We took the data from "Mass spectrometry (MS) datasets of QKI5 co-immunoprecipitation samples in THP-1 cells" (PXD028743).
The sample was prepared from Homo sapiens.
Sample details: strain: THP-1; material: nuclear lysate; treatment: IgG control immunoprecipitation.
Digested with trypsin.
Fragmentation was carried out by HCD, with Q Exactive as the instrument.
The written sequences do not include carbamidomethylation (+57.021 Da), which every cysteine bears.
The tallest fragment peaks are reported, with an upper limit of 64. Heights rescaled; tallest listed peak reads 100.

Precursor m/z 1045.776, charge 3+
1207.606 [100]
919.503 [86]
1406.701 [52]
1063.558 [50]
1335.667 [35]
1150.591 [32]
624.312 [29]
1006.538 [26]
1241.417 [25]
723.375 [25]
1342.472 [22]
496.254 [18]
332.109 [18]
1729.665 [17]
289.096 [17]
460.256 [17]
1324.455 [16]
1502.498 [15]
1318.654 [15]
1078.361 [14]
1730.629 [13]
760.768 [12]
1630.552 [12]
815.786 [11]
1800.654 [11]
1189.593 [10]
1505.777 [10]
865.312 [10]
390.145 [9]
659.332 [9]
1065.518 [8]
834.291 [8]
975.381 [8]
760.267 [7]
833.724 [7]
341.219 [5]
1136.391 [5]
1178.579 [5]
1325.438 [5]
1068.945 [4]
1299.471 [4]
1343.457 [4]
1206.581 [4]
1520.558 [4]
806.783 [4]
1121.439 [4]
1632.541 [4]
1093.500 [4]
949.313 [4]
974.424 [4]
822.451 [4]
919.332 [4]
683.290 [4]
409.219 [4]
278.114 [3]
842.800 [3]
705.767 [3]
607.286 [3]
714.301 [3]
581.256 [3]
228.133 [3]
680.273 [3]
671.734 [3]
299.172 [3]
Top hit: SDEYN(+0.98)SHDEYTCQVAQGSGSPVVQSFSR 95%
Modified residues: deamidation on N5; Formula: C130H191N37O52S; Intensity explained: 83%; Bonds covered: 20 of 27; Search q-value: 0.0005; Neutral mass: 3134.306 Da
Peak identities: 409.219 y3, 496.254 y4, 624.312 y5, 723.375 y6, 822.451 y7, 919.503 y8, 460.256 y8++, 1006.538 y9, 1063.558 y10, 1150.591 y11, 1207.606 y12, 1335.667 y13, 1406.701 y14, 1505.777 y15, 332.109 b3, 834.291 b7, 949.313 b8, 1078.361 b9, 1241.417 b10, 1342.472 b11, 671.734 b11++, 1502.498 b12, 1630.552 b13, 815.786 b13++, 865.312 b14++, 1800.654 b15, 607.286 y5-NH3, 1189.593 y12-H2O, 1318.654 y13-NH3, 659.332 y13-H2O++, 1324.455 b11-H2O, 1325.438 b11-NH3, 806.783 b13-H2O++, 228.133 internal QV, 289.096 internal CQ, 299.172 internal QVA, 390.145 internal TCQ